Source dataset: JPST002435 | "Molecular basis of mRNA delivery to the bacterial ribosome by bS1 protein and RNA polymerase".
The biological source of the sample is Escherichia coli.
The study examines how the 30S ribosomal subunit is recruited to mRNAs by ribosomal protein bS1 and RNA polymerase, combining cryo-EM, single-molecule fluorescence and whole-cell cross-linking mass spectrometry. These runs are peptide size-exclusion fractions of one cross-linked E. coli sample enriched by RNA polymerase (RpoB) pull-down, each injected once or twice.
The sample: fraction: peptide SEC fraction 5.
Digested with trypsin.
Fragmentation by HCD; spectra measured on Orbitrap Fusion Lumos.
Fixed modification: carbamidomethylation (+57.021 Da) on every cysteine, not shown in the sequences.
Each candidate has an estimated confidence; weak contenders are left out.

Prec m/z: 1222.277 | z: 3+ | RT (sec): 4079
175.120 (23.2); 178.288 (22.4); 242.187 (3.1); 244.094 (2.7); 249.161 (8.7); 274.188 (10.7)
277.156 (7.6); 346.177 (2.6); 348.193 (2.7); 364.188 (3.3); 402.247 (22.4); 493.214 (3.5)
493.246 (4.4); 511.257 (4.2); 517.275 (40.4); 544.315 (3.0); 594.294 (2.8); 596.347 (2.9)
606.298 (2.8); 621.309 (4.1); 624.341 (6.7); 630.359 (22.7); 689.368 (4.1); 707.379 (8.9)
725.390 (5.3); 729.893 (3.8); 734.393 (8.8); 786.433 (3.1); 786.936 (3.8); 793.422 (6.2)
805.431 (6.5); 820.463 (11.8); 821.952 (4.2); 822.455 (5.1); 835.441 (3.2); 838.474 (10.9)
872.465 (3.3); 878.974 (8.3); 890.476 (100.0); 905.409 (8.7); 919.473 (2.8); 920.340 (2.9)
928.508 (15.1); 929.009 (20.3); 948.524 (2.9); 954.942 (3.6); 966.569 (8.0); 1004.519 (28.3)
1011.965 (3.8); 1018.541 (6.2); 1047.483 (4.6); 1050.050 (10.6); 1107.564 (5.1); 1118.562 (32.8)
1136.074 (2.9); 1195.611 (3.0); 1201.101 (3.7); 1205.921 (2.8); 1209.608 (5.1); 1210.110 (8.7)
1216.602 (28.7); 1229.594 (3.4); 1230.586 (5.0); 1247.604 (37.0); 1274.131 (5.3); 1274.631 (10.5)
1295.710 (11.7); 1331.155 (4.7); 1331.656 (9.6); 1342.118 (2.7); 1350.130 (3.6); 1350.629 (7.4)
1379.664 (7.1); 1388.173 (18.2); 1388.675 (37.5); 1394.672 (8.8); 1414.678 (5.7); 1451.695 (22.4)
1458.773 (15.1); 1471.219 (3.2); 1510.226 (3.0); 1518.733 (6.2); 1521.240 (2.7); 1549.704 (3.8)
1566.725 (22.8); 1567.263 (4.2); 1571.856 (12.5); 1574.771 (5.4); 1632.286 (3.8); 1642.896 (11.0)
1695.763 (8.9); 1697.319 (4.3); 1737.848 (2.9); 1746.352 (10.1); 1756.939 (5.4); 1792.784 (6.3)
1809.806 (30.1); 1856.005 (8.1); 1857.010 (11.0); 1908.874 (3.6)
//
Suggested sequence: YLSFLTLKPTMYIANVNEDGFENNPYLDQVR
Posterior probability: 99%
Also possible: nothing close
Modifications: none | Calculated mass: 3663.7919 Da | Explained intensity: 88% | From protein: Ribosome-binding ATPase YchF (ychF, P0ABU3) | Residues: 193-223
Identified fragments: y1 175.120; y2 274.188; y3 402.247; y4 517.275; y5 630.359; y6 793.422; y7 890.476; y8 1004.519; y9 1118.562; y10 1247.604; y11 1394.672; y12 1451.695; y13 1566.725; y14 1695.763; y15 1809.806; y15^2 905.409; y16 1908.874; y16^2 954.942; y17^2 1011.965; y18^2 1047.483; y23^2 1350.130; y26^2 1521.240; b2 277.156; b3 364.188; b4 511.257; b5 624.341; b6 725.390; b7 838.474; b8 966.569; b11 1295.710; b12 1458.773; b12^2 729.893; b13 1571.856; b13^2 786.433; b14 1642.896; b14^2 821.952; b15 1756.939; b15^2 878.974; b16 1856.005; b16^2 928.508; b18^2 1050.050; b19^2 1107.564; b20^2 1136.074; b21^2 1209.608; b22^2 1274.131; b23^2 1331.155; b24^2 1388.173; b27^2 1574.771; b28^2 1632.286; y7-H2O 872.465; y10-H2O 1229.594; y10-NH3 1230.586; y13-NH3 1549.704; y15-NH3 1792.784; b3-H2O 346.177; b4-H2O 493.246; b6-H2O 707.379; b7-H2O 820.463; b21-NH3^2 1201.101; b24-NH3^2 1379.664; a2 249.161; a5 596.347; precursor-NH3^3 1216.602; int(LK) 242.187; int(NE) 244.094; int(LSF) 348.193; int(PTMY) 493.214; int(PTMYI) 606.298; b13^2+i 786.936; b14^2+i 822.455; b16^2+i 929.009; b21^2+i 1210.110; b22^2+i 1274.631; b23^2+i 1331.656; y23^2+i 1350.629; b24^2+i 1388.675; b16+i 1857.010